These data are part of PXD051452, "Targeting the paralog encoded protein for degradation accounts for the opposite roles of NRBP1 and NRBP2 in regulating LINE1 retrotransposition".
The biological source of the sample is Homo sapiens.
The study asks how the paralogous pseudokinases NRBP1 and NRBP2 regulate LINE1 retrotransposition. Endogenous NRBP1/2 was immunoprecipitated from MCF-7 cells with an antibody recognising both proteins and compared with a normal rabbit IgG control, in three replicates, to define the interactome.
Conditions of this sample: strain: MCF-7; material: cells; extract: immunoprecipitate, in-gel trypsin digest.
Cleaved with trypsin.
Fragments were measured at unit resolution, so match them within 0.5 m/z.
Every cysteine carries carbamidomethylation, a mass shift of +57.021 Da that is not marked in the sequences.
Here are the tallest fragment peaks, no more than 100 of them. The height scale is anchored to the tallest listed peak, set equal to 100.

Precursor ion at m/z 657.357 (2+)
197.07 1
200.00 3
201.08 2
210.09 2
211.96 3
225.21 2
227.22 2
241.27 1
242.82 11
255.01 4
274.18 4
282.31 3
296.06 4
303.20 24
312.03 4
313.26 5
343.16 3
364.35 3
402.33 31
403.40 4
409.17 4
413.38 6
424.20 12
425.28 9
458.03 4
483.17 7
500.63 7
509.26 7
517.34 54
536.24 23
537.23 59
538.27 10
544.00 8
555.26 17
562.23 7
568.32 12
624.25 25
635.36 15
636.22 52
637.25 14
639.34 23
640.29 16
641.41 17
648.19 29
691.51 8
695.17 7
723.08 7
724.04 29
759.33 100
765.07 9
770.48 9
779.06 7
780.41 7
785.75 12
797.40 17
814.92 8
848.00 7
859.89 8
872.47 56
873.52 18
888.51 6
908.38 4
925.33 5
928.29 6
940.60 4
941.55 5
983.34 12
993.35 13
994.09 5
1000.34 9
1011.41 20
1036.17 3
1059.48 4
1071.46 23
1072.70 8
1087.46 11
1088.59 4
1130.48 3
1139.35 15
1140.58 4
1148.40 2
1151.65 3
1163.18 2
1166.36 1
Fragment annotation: 296.06 is b3-H2O, 303.20 is y2, 402.33 is y3, 403.40 is y3 iso1, 424.20 is b4-H2O, 517.34 is y4, 536.24 is y9^2+, 537.23 is b5-H2O, 555.26 is b5, 636.22 is b6-H2O, 637.25 is b6-H2O iso1, 648.19 is parent-H2O^2+, 759.33 is y6, 780.41 is b7-NH3, 797.40 is b7, 872.47 is y7, 873.52 is y7 iso1, 993.35 is b9-H2O, 1000.34 is y8, 1011.41 is b9, 1071.46 is y9, 1139.35 is b10
Candidates:
1. EIAQLVE(me)DVQR, probable, 90%
Modified residues: methylation on E7 | Monoisotopic mass: 1312.6987 Da | Explained intensity: 58% | Bond coverage: 8 of 10 | Source protein: Homeobox protein cut-like 1 (CUX1, P39880) | Location: 298-308 | Protein's organism: Homo sapiens | Precursor neutral mass: 1312.699 Da | Residues whose order the peaks leave open: E1-I2, V6-E7